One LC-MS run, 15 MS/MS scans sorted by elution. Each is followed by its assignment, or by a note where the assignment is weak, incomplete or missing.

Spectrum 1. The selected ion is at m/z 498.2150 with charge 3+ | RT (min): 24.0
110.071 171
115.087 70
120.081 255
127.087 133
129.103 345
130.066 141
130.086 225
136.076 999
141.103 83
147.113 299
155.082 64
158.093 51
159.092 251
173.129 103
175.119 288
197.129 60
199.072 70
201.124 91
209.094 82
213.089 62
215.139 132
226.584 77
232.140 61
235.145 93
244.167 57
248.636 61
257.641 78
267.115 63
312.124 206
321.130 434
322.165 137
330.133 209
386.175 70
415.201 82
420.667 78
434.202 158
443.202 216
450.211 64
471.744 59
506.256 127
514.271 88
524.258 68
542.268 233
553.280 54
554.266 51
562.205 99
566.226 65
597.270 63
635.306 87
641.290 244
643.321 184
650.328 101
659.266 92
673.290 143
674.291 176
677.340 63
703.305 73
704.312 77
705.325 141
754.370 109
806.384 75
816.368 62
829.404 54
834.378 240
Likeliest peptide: NRDGVYEPDFEK with an aluminium ion in place of three protons (+23.958 Da); the site is not settled [good]
Fragment matches: 147.113 -> y1, 562.205 -> y4, 659.266 -> y5, 330.133 -> y5^2+, 386.175 -> b3, 443.202 -> b4, 542.268 -> b5, 705.325 -> b6, 834.378 -> b7, 597.270 -> b10^2+, 129.103 -> y1-H2O, 130.086 -> y1-NH3, 321.130 -> y5-H2O^2+, 524.258 -> b5-H2O, 816.368 -> b7-H2O, 514.271 -> a5, 677.340 -> a6, 806.384 -> a7, 213.089 -> internal PD, 120.081 -> imm. F, 136.076 -> imm. Y

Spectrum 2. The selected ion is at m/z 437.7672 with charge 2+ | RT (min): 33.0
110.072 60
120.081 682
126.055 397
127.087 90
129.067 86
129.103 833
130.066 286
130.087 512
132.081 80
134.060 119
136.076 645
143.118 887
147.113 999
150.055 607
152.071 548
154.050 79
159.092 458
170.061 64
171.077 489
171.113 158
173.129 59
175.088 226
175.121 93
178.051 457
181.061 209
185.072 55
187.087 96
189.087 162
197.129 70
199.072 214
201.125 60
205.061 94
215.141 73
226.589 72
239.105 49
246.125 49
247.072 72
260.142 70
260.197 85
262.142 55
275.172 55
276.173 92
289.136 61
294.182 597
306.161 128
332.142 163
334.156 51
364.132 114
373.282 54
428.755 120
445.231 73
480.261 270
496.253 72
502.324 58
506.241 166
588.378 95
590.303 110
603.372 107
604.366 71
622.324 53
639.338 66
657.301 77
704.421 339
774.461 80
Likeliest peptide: GLTTQ[Deamidated]LLK [firm]
Fragment matches: 147.113 -> y1, 260.197 -> y2, 373.282 -> y3, 502.324 -> y4, 603.372 -> y5, 704.421 -> y6, 171.113 -> b2, 129.103 -> y1-H2O, 130.087 -> y1-NH3, 143.118 -> a2, 445.231 -> internal LTTQ[Deamidated]

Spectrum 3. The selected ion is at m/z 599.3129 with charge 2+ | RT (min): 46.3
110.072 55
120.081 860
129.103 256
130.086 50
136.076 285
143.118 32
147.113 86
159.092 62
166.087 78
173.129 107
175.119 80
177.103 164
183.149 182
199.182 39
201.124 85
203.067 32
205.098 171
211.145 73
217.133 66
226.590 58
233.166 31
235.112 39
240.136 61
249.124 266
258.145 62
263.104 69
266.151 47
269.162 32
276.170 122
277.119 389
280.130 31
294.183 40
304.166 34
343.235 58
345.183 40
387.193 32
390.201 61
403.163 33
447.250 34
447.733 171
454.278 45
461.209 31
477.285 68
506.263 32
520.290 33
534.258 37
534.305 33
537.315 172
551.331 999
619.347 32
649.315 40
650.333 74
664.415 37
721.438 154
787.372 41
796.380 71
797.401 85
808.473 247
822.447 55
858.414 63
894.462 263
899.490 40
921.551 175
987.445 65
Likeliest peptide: GFVPFSQ[Deamidated]ISSK [good]
Fragment matches: 147.113 -> y1, 650.333 -> y6, 797.401 -> y7, 894.462 -> y8, 447.733 -> y8^2+, 205.098 -> b2, 304.166 -> b3, 129.103 -> y1-H2O, 130.086 -> y1-NH3, 390.201 -> y7-H2O^2+, 177.103 -> a2, 276.170 -> a3, 120.081 -> imm. F

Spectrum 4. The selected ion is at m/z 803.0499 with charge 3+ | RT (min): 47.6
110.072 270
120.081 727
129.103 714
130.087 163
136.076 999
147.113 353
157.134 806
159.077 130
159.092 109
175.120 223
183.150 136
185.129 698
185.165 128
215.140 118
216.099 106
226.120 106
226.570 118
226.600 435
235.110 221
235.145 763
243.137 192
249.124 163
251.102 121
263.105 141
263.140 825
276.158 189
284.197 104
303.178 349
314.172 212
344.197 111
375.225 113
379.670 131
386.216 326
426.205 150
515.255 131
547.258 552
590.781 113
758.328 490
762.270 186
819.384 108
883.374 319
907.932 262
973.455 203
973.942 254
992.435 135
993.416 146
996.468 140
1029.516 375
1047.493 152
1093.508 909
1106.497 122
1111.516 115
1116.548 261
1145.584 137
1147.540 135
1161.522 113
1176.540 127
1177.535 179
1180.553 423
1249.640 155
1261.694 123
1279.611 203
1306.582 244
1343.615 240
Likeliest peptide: LAEFMGYGFTKEEEEGNVVEK picked at isotope +1 [good]
Fragment matches: 147.113 -> y1, 276.158 -> y2, 375.225 -> y3, 1161.522 -> y10, 907.932 -> y16^2+, 973.455 -> y17^2+, 1111.516 -> y19^2+, 185.129 -> b2, 314.172 -> b3, 129.103 -> y1-H2O, 130.087 -> y1-NH3, 157.134 -> a2, 120.081 -> imm. F, 136.076 -> imm. Y

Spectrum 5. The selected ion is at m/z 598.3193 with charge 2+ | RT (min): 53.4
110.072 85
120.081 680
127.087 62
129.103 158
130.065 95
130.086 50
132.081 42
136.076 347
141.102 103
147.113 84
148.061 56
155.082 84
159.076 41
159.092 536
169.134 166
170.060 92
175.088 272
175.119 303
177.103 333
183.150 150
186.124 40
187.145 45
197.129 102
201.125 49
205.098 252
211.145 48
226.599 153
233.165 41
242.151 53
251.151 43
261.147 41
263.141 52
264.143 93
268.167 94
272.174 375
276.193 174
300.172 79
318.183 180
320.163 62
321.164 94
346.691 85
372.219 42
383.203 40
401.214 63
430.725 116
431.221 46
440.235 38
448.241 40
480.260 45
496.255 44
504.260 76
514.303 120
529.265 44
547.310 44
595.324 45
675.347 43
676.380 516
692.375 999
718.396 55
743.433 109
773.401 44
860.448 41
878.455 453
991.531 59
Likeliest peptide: GFIWP[Oxidation]VAAYR [tentative]
Fragment matches: 175.119 -> y1, 480.260 -> y4, 692.375 -> y6, 346.691 -> y6^2+, 878.455 -> y7, 991.531 -> y8, 205.098 -> b2, 318.183 -> b3, 504.260 -> b4, 675.347 -> y6-NH3, 431.221 -> y7-NH3^2+, 300.172 -> b3-H2O, 177.103 -> a2, 242.151 -> internal VAA, 120.081 -> imm. F, 136.076 -> imm. Y, 159.092 -> imm. W

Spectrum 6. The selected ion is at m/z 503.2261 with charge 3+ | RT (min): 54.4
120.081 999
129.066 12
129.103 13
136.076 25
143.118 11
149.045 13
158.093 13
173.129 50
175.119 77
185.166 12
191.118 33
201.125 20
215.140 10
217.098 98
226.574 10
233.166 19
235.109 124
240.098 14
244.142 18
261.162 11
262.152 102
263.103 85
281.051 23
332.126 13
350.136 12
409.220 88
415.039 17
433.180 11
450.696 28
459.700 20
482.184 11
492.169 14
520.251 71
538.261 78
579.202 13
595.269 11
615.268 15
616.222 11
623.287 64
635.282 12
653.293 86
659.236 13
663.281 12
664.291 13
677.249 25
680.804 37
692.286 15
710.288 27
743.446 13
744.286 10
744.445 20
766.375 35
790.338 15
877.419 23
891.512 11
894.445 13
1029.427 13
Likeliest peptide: FDSLEQLDEFSR with a sodium ion in place of a proton (+21.982 Da) (unlocalised) [good]
Fragment matches: 175.119 -> y1, 262.152 -> y2, 409.220 -> y3, 538.261 -> y4, 653.293 -> y5, 766.375 -> y6, 623.287 -> y10^2+, 680.804 -> y11^2+, 263.103 -> b2, 350.136 -> b3, 158.093 -> y1-NH3, 244.142 -> y2-H2O, 520.251 -> y4-H2O, 635.282 -> y5-H2O, 332.126 -> b3-H2O, 235.109 -> a2, 173.129 -> internal SL-CO, 201.125 -> internal SL, 120.081 -> imm. F

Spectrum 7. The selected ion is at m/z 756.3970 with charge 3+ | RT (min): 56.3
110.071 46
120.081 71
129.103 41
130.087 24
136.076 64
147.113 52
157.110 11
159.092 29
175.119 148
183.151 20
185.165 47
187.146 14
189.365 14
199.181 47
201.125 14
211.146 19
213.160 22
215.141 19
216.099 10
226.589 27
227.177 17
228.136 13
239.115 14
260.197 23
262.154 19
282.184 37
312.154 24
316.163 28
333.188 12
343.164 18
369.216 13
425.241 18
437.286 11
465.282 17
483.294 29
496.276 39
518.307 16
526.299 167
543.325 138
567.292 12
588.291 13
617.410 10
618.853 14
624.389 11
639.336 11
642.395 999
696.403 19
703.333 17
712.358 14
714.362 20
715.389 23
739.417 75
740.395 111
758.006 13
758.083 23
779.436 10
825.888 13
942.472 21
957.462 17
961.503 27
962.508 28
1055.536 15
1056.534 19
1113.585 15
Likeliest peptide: IVENLKDENVGIDLFTYQR picked at isotope +1 [tentative]; else IVENLKDEN[Deamidated]VGIDLFTYQR [speculative]
Fragment matches under the best match: 175.119 -> y1, 567.292 -> y4, 714.362 -> y5, 942.472 -> y7, 213.160 -> b2, 1055.536 -> b9, 157.110 -> y1-H2O, 185.165 -> a2, 120.081 -> imm. F, 136.076 -> imm. Y, 1056.534 -> b9 iso1

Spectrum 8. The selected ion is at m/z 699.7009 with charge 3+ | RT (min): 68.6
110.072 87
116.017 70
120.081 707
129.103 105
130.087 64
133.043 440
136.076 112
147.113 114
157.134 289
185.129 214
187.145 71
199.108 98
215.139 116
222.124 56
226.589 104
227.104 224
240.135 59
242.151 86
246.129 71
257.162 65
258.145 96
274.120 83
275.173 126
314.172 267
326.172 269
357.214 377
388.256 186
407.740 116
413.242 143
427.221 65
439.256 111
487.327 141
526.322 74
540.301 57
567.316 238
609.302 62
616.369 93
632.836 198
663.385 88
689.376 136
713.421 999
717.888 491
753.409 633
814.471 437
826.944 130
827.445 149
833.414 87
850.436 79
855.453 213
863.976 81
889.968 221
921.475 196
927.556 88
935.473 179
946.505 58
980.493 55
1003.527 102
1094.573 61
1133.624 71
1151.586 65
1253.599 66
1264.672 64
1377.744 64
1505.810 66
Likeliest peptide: RIEN[Deamidated]GVYLGPFGALTFEGR [tentative]
Fragment matches: 609.302 -> y5, 850.436 -> y8, 1094.573 -> y10, 1151.586 -> y11, 1264.672 -> y12, 632.836 -> y12^2+, 833.414 -> b7, 946.505 -> b8, 1003.527 -> b9, 980.493 -> y9-NH3, 120.081 -> imm. F, 136.076 -> imm. Y

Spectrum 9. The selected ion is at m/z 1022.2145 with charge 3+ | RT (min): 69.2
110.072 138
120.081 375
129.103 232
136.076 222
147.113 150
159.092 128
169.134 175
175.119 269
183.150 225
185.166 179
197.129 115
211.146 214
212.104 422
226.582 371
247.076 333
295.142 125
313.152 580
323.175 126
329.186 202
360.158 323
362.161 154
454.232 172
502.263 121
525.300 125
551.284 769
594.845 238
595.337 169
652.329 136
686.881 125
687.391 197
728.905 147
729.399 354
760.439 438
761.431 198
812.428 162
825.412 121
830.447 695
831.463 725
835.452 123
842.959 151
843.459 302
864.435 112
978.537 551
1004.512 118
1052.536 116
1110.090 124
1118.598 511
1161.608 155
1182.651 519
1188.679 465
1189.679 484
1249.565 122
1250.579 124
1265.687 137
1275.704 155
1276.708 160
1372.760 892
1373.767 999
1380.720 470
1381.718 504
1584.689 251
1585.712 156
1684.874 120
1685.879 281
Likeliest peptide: KEAPVGFTPPQLDPNTPSPIFAGSTGGLLR [good]
Fragment matches: 175.119 -> y1, 760.439 -> y8, 831.463 -> y9, 978.537 -> y10, 1188.679 -> y12, 594.845 -> y12^2+, 1275.704 -> y13, 1372.760 -> y14, 686.881 -> y14^2+, 1684.874 -> y17, 842.959 -> y17^2+, 329.186 -> b3, 525.300 -> b5, 729.399 -> b7, 830.447 -> b8, 1265.687 -> b12, 1380.720 -> b13, 728.905 -> y15-NH3^2+, 812.428 -> b8-H2O, 295.142 -> internal PNT-H2O, 313.152 -> internal PNT, 323.175 -> internal PPQ, 454.232 -> internal PQLD, 551.284 -> internal PPQLD, 120.081 -> imm. F, 843.459 -> y17^2+ iso1, 1189.679 -> y12 iso1, 1276.708 -> y13 iso1, 1373.767 -> y14 iso1, 1381.718 -> b13 iso1

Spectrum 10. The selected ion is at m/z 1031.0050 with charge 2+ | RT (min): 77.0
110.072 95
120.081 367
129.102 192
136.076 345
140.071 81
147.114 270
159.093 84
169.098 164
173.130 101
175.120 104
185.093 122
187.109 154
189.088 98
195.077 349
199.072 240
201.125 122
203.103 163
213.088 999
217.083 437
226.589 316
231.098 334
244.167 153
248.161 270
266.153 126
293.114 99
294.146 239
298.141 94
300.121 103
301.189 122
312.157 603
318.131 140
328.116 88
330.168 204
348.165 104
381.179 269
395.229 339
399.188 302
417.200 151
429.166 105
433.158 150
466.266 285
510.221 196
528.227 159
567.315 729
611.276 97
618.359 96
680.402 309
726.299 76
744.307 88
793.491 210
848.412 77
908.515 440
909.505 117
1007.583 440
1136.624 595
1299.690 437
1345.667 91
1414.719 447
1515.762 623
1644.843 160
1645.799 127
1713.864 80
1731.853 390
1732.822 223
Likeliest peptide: ETVSQ[Deamidated]TDYEVDLITAFTK [firm]
Fragment matches: 147.114 -> y1, 248.161 -> y2, 395.229 -> y3, 466.266 -> y4, 567.315 -> y5, 680.402 -> y6, 793.491 -> y7, 908.515 -> y8, 1007.583 -> y9, 1136.624 -> y10, 1299.690 -> y11, 1414.719 -> y12, 1515.762 -> y13, 1731.853 -> y15, 231.098 -> b2, 330.168 -> b3, 417.200 -> b4, 129.102 -> y1-H2O, 213.088 -> b2-H2O, 312.157 -> b3-H2O, 399.188 -> b4-H2O, 528.227 -> b5-H2O, 744.307 -> b7-H2O, 203.103 -> a2, 169.098 -> internal VS-H2O, 173.130 -> internal TV-CO, 187.109 -> internal VS, 189.088 -> internal SQ[Deamidated]-CO, 199.072 -> internal SQ[Deamidated]-H2O, 201.125 -> internal TV, 217.083 -> internal SQ[Deamidated], 293.114 -> internal YE, 300.121 -> internal SQ[Deamidated]T-H2O, 318.131 -> internal SQ[Deamidated]T, 433.158 -> internal SQ[Deamidated]TD, 120.081 -> imm. F, 136.076 -> imm. Y

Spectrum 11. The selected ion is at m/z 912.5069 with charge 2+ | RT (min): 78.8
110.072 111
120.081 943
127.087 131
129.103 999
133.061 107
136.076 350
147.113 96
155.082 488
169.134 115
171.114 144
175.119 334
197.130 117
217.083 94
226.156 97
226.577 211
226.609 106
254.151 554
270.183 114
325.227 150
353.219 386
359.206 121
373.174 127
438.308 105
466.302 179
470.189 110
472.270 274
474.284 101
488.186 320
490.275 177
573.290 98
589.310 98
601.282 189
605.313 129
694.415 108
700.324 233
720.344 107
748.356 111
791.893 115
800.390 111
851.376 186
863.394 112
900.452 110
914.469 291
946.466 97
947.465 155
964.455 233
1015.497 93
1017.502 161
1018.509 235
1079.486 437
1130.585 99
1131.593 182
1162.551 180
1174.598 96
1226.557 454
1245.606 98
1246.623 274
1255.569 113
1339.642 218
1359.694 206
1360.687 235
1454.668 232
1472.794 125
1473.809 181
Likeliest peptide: PGVVLLDIAFVPDEPSR [firm]
Fragment matches: 175.119 -> y1, 359.206 -> y3, 700.324 -> y6, 946.466 -> y8, 1017.502 -> y9, 1130.585 -> y10, 1245.606 -> y11, 155.082 -> b2, 254.151 -> b3, 353.219 -> b4, 466.302 -> b5, 694.415 -> b7, 127.087 -> a2, 226.156 -> a3, 325.227 -> a4, 438.308 -> a5, 120.081 -> imm. F

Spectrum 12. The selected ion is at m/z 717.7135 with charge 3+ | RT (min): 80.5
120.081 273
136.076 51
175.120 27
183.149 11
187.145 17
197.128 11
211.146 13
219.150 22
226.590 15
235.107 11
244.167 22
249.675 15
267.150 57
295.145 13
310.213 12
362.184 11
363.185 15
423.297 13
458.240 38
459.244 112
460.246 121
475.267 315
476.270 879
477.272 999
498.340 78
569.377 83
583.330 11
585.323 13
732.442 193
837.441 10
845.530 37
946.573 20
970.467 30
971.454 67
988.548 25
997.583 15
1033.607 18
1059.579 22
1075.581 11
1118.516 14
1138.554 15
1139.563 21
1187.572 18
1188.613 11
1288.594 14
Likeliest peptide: VPIIC[Carbamidomethyl]TGN[Deamidated]DFSTLYAPLIR [good]
Fragment matches: 175.120 -> y1, 498.340 -> y4, 249.675 -> y4^2+, 569.377 -> y5, 732.442 -> y6, 845.530 -> y7, 946.573 -> y8, 1033.607 -> y9, 197.128 -> b2, 310.213 -> b3, 423.297 -> b4, 583.330 -> b5, 971.454 -> b9, 1118.516 -> b10, 1288.594 -> b12-H2O, 120.081 -> imm. F, 136.076 -> imm. Y

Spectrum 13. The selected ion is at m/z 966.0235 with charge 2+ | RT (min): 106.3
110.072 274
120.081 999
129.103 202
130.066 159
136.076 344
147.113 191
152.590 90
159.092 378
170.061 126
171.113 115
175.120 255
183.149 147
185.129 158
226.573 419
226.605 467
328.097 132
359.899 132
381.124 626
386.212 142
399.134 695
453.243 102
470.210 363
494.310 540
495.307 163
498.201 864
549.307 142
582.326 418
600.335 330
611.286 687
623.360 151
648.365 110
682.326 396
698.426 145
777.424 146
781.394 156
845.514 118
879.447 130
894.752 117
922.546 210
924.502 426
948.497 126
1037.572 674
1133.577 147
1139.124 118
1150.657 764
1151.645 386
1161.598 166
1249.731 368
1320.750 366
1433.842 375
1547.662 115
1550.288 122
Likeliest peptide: C[Pyro-carbamidomethyl]PSAVLAVLDSLVEPLHK [fair]
Fragment matches: 147.113 -> y1, 494.310 -> y4, 623.360 -> y5, 922.546 -> y8, 1037.572 -> y9, 1150.657 -> y10, 1249.731 -> y11, 1320.750 -> y12, 1433.842 -> y13, 328.097 -> b3, 399.134 -> b4, 498.201 -> b5, 611.286 -> b6, 682.326 -> b7, 781.394 -> b8, 129.103 -> y1-H2O, 381.124 -> b4-H2O, 470.210 -> a5, 171.113 -> internal AV, 185.129 -> internal LA, 110.072 -> imm. H

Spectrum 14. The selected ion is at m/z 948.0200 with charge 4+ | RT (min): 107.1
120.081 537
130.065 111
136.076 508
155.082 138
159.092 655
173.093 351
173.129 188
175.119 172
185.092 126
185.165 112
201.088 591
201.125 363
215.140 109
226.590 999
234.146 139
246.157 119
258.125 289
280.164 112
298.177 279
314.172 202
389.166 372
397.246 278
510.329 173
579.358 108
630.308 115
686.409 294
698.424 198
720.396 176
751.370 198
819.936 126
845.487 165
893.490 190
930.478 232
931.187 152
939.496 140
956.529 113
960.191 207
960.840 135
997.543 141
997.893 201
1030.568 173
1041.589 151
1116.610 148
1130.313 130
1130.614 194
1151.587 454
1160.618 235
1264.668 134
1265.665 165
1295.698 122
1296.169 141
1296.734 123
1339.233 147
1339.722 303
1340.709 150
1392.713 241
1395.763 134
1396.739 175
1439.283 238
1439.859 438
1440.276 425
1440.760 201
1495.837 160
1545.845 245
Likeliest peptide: AELSPSIVISLSTGLSLFLGRFVFFNFQRENVAK picked at isotope +2 [fair]; else AELSPSIVISLSTGLSLFLGRFVFFN[Deamidated]FQRENVAK picked at isotope +1 [speculative]; else AELSPSIVISLSTGLSLFLGRFVFFNFQREN[Deamidated]VAK picked at isotope +1 [speculative]
Fragment matches under the best match: 1116.610 -> y18^2+, 1295.698 -> y22^2+, 1339.233 -> y23^2+, 1395.763 -> y24^2+, 1439.283 -> y25^2+, 1495.837 -> y26^2+, 1030.568 -> y27^3+, 201.088 -> b2, 314.172 -> b3, 997.543 -> b10, 201.125 -> y2-NH3, 173.093 -> a2, 280.164 -> internal LSP-H2O, 298.177 -> internal LSP, 397.246 -> internal PSIV, 510.329 -> internal PSIVI, 120.081 -> imm. F

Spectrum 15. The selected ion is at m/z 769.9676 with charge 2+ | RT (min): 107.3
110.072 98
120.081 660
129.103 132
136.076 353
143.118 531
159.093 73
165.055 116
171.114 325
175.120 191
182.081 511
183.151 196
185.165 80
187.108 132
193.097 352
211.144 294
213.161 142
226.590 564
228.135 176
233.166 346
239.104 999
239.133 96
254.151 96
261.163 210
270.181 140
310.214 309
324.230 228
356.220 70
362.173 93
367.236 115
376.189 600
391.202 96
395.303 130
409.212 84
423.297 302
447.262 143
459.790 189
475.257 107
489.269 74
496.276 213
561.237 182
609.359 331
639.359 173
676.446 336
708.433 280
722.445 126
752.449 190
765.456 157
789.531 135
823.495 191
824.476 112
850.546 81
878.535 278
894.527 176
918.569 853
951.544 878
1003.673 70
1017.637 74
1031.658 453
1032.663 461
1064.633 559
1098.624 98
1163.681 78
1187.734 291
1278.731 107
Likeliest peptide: LPLVPGVLELVGIGY [firm]
Fragment matches: 182.081 -> y1, 239.104 -> y2, 409.212 -> y4, 211.144 -> b2, 324.230 -> b3, 423.297 -> b4, 676.446 -> b7, 789.531 -> b8, 918.569 -> b9, 1031.658 -> b10, 1187.734 -> b12, 391.202 -> y4-H2O, 1098.624 -> y11-H2O, 183.151 -> a2, 395.303 -> a4, 228.135 -> internal GIG, 254.151 -> internal VPG, 270.181 -> internal GVL, 310.214 -> internal PLV, 356.220 -> internal LEL, 367.236 -> internal LVPG, 496.276 -> internal PGVLE, 136.076 -> imm. Y, 1032.663 -> b10 iso1

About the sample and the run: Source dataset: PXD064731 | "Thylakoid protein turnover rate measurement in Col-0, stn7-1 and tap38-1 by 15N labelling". The sample was taken from Arabidopsis thaliana. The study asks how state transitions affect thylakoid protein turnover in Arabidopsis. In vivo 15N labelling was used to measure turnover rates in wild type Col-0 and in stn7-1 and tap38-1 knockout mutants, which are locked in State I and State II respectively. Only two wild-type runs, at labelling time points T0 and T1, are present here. Thylakoid proteins reduced (TCEP), alkylated (iodoacetamide), trypsin in-solution digest, C18 desalting; nano-LC (Ultimate 3000, PepMap C18) on Orbitrap Exploris 240 with a long acetonitrile gradient; 15N metabolic labelling for turnover. Conditions of this sample: strain: Col-0; genotype: wild type; treatment: 15N metabolic labelling. The sample was digested using trypsin. Acquired on Orbitrap Exploris 240 with HCD.